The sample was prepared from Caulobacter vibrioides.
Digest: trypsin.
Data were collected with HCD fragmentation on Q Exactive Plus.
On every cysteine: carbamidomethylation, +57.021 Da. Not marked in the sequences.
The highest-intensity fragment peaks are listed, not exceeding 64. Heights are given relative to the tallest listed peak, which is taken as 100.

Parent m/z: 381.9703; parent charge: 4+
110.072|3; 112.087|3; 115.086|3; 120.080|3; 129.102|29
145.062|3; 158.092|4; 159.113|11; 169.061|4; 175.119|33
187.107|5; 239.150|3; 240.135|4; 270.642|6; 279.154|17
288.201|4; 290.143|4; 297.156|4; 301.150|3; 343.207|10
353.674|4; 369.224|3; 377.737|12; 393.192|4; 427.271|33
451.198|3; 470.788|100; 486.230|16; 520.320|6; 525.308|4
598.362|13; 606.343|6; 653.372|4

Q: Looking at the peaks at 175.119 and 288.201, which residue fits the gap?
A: The gap equals 113.082 and corresponds to leucine or isoleucine (L/I), which has a residue mass of 113.084.

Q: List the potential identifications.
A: GQKGDVSVRPNVIR [almost certain, 99%]

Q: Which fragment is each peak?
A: imm R-NH3 112.087, a2 158.092, VS-CO internal 159.113, b2-NH3 169.061, y1 175.119, VS internal 187.107, y2 288.201, b3-NH3 297.156, KGD internal 301.150, SVR internal 343.207, y6-NH3++ 369.224, y6++ 377.737, y7++ 427.271, y8++ 470.788, b5 486.230, y9++ 520.320, y5 598.362, y11++ 606.343